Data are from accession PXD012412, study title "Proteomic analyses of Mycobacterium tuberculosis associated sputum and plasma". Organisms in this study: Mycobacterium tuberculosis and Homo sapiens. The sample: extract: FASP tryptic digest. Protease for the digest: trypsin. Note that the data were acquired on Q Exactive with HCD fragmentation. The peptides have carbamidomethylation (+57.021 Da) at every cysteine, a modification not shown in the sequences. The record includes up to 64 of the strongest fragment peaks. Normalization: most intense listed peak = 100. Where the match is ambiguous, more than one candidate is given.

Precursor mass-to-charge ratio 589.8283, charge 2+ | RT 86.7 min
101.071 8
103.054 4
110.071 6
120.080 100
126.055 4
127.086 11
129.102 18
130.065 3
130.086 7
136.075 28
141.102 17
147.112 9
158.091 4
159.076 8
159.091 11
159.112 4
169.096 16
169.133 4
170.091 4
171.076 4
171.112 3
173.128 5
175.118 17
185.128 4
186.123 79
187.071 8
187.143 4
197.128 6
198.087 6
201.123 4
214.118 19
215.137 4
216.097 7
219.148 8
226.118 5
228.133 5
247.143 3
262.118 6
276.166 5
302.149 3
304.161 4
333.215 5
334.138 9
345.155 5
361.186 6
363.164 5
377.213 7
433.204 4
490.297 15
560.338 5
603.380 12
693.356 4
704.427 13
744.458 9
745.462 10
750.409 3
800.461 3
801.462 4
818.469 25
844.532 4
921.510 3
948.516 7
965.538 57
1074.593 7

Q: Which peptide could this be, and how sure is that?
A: NVFNTILTTR
Probability: 0.99

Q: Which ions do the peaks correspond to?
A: 120.080 immonium F | 158.091 y1-NH3 | 175.118 y1 | 186.123 a2 | 187.143 TI-CO internal | 197.128 TI-H2O internal | 198.087 NT-H2O internal | 214.118 b2 | 215.137 TI internal | 216.097 NT internal | 219.148 VF-CO internal | 247.143 VF internal | 262.118 FN internal | 276.166 y2 | 345.155 FNT-H2O internal | 361.186 b3 | 363.164 FNT internal | 377.213 y3 | 490.297 y4 | 603.380 y5 | 704.427 y6 | 800.461 y7-H2O | 818.469 y7 | 948.516 y8-NH3 | 965.538 y8

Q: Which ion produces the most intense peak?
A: m/z 120.080 = immonium F; the immonium ion of phenylalanine.

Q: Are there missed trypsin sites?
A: No missed sites.